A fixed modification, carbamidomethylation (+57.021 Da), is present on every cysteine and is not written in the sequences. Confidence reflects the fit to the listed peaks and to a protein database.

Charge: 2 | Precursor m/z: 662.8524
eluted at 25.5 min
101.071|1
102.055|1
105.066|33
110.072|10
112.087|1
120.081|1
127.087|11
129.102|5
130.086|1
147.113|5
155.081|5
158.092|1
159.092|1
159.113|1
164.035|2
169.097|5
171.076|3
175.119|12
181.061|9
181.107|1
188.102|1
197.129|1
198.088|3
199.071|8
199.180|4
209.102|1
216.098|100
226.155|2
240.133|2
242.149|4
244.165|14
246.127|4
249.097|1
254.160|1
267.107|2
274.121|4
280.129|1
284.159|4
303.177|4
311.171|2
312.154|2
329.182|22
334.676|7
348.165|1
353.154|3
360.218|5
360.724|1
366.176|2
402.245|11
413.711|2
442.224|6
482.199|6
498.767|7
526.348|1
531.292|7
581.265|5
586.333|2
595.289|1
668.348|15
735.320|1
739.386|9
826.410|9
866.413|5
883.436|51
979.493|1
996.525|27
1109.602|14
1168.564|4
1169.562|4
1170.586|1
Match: SQLLGSAHEVQR (99%)
Modifications: none
Formula: C55H93N19O19
Mass error: +0.6 ppm
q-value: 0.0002
Source protein: Spectrin alpha chain, non-erythrocytic 1 (SPTAN1, Q13813)
Location: 1226-1237
Organism: Homo sapiens
Observed mass: 1323.690 Da
Fragment annotation: 101.071 -> imm Q, 102.055 -> imm E, 110.072 -> imm H, 112.087 -> imm R-NH3, 158.092 -> y1-NH3, 175.119 -> y1, 181.107 -> int. AH-CO, 188.102 -> a2, 198.088 -> b2-H2O, 199.071 -> b2-NH3, 209.102 -> int. AH, 216.098 -> b2, 242.149 -> int. QL, 249.097 -> int. HE-H2O, 267.107 -> int. HE, 303.177 -> y2, 311.171 -> b3-H2O, 312.154 -> b3-NH3, 329.182 -> b3, 348.165 -> int. HEV-H2O, 353.154 -> int. GSAH, 366.176 -> int. HEV, 402.245 -> y3, 413.711 -> y7++, 442.224 -> y8++, 498.767 -> y9++, 531.292 -> y4, 668.348 -> y5, 739.386 -> y6, 826.410 -> y7, 866.413 -> y8-NH3, 883.436 -> y8, 979.493 -> y9-NH3, 996.525 -> y9, 1109.602 -> y10

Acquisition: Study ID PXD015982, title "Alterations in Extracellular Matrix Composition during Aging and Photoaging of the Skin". The origin of the sample is Homo sapiens. The sample: material: skin, hip; extract: cellular fraction (NaCl/CHAPS). Proteins were subjected to digestion with trypsin. The measurements were made on LTQ Orbitrap Velos.